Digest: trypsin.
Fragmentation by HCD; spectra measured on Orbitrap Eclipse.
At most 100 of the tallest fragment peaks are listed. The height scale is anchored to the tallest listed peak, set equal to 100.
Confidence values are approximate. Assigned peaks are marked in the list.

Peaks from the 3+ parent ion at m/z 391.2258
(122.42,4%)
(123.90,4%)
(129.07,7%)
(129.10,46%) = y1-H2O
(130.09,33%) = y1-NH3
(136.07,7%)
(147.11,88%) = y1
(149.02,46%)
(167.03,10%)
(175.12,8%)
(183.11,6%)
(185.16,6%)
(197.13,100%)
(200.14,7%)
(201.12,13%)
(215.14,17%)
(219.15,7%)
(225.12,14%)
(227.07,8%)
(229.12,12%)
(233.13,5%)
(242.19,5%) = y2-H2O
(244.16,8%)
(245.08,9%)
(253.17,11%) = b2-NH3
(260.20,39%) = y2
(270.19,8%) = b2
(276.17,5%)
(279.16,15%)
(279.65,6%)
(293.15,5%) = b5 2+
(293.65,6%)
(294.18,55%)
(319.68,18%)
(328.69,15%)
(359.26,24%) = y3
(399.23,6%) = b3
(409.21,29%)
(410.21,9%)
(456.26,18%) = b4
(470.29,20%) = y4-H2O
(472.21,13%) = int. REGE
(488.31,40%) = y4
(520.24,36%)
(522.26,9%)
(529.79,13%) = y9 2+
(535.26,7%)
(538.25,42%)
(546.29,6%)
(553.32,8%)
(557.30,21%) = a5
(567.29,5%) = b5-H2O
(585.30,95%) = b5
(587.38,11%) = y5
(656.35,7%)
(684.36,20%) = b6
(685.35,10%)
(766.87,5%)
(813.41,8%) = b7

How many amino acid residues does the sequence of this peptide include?
10 residues in total.

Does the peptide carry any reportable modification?
No.

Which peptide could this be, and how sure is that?
IREGEVEVLK
Reliability: confident
Close rivals: -

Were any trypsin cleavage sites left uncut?
1, on the C-terminal side of R2.